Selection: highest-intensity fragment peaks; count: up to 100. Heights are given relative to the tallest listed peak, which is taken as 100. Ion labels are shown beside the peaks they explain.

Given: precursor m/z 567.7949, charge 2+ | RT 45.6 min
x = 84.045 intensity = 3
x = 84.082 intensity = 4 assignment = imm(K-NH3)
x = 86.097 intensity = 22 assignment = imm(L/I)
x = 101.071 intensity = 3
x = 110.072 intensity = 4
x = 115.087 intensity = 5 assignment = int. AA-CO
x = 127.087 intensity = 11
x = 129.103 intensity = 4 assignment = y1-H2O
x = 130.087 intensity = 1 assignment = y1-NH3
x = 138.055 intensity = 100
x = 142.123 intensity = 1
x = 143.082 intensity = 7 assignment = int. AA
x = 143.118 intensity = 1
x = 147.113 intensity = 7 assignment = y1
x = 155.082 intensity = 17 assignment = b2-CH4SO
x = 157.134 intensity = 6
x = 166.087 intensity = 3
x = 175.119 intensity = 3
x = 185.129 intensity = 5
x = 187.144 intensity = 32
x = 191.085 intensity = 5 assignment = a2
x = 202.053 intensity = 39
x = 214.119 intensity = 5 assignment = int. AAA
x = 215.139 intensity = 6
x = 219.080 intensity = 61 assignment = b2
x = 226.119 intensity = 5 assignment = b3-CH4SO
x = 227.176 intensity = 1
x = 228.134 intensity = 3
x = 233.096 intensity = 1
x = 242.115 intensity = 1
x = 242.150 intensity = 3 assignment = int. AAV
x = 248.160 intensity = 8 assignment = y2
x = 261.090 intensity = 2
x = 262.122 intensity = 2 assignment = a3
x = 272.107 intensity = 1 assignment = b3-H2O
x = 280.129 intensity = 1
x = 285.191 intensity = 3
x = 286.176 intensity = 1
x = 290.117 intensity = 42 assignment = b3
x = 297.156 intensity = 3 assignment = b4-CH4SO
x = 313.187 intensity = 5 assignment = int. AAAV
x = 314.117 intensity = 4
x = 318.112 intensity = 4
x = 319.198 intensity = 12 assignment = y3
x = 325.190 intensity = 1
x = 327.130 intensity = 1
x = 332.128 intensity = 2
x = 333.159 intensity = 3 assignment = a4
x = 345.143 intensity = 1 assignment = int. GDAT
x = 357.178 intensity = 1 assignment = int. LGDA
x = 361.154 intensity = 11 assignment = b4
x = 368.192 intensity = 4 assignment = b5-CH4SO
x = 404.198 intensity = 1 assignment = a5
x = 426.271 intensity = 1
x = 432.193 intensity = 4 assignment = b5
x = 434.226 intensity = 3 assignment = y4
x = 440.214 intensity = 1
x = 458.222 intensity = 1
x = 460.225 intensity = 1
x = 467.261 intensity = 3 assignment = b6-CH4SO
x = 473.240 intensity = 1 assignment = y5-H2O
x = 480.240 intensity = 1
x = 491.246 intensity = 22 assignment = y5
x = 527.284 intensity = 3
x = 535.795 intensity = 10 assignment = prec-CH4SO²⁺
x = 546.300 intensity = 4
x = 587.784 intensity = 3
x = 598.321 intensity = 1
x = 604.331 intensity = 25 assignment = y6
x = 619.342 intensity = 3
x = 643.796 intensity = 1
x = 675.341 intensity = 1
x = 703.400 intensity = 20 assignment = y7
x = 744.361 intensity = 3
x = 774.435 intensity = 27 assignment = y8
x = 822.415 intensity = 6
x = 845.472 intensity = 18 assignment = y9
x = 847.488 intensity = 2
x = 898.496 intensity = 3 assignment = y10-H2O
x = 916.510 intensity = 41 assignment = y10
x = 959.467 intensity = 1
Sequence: AM[+15.9949]AAAVLGDATK
Estimated confidence: very strong
Modifications: oxidation on M2 | Calculated monoisotopic mass: 1133.5751 Da | Bond coverage: 10 of 11 | From protein: L-aspartate-binding protein / L-glutamate-binding protein / L-glutamine-binding protein / L-asparagine-binding protein (Pden_0793, A1B061) | Residues: 67-78 | Measured neutral mass: 1133.575 Da | Stretches of unproven order: A1-M2
Looks chimeric with: TIAIESGAHFEGSVQR/3 at m/z 567.96, with 175.119 is y1, 215.139 is b2, 286.176 is b3, 546.300 is y5, 675.341 is y6, 822.415 is y7, 959.467 is y8

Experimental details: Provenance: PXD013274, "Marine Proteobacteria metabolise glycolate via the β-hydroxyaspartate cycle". Taxonomy: Paracoccus denitrificans PD1222. Conditions of this sample: strain: PD1222; material: cells; time: mid-exponential phase; extract: SDS lysate, tryptic peptides (SP3). Digest: trypsin. MS instrument: Q Exactive.